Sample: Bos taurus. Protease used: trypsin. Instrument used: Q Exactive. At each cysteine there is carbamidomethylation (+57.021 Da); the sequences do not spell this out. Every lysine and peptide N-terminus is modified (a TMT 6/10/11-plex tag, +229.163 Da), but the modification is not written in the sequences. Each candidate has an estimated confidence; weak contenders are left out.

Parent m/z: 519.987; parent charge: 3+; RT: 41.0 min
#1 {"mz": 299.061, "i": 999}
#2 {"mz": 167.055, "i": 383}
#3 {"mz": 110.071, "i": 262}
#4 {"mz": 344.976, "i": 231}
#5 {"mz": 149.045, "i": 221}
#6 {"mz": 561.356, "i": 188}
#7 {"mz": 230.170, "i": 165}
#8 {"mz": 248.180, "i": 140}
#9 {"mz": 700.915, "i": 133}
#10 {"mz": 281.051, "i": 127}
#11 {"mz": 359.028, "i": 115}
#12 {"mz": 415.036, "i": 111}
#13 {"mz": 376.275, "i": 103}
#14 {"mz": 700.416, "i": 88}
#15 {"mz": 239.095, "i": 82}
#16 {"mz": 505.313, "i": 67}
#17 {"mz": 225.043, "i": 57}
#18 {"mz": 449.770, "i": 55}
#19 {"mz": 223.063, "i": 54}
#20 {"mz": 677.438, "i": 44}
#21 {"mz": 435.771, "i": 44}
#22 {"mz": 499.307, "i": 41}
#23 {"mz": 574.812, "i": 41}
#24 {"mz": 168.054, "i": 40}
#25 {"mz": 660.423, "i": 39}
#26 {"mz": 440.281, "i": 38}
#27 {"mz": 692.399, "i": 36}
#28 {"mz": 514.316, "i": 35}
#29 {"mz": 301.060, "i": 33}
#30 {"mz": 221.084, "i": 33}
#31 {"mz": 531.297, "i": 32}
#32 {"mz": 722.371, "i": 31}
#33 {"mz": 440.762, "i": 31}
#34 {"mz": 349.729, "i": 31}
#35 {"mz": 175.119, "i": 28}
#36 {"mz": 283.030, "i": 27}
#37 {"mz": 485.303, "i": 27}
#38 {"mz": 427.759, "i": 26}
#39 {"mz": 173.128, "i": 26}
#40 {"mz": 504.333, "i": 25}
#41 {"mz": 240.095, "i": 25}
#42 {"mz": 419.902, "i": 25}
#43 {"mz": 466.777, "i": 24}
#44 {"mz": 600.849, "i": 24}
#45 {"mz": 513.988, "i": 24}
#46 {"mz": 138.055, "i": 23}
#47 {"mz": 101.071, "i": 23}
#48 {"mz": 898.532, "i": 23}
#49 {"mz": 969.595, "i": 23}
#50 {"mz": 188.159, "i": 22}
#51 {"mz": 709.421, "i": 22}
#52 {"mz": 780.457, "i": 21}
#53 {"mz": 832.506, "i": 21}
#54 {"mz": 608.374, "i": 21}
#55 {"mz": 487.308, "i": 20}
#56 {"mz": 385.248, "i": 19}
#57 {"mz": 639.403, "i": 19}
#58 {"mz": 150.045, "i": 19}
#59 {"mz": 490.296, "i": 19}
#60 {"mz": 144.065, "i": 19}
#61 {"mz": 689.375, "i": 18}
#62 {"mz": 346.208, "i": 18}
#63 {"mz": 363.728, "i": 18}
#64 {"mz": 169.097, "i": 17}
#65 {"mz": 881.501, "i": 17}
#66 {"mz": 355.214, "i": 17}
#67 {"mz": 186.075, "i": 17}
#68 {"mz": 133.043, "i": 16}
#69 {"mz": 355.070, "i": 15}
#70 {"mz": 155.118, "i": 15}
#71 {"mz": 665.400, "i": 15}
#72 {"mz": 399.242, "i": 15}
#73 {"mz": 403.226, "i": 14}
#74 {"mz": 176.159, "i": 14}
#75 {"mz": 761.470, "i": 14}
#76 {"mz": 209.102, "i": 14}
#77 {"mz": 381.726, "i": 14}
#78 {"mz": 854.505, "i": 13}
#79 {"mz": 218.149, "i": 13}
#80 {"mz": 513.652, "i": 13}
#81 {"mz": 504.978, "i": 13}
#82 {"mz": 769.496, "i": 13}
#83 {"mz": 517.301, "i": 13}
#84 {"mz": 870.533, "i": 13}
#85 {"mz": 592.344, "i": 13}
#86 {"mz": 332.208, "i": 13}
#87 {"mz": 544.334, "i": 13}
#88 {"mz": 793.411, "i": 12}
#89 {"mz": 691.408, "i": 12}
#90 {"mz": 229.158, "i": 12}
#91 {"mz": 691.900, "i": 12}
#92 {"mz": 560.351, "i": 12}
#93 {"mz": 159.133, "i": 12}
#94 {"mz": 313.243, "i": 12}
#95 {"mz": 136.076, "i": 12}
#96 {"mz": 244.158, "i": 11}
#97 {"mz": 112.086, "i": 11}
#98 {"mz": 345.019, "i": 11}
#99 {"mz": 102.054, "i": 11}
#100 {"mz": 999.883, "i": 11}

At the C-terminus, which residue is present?
Lysine, written K.

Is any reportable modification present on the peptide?
No reportable modification.

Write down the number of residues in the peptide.
Its length is 11 residues.

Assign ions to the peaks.
y1 (376.275), y2 (504.333), y3 (561.356), y4 (660.423), y5 (761.470), y6 (832.506), b2^2 (229.158), b5^2 (363.728), b6^2 (399.242), b7 (898.532), b7^2 (449.770), b8^2 (499.307), y2-NH3 (487.308), y2-NH3^2 (244.158), y3-NH3 (544.334), b2-NH3 (440.281), b4-NH3 (608.374), b5-NH3 (709.421), b5-NH3^2 (355.214), b6-NH3 (780.457), b7-NH3 (881.501), b7-H2O^2 (440.762), b8-H2O^2 (490.296), a7 (870.533), precursor-H2O^3 (513.988), precursor-NH3^3 (514.316), Q immonium (101.071), R-NH3 immonium (112.086), whole tag (230.170)

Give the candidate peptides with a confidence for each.
ARPATATVGQK 99%

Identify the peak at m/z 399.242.
m/z 399.242 is assigned as b6^2, that is, the first 6 residues (ARPATA), charge 2+.

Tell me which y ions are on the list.
y1, y2, y3, y4, y5 and y6.

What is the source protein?
Fibrinogen beta chain (FGB, P02676), residues 50 to 60.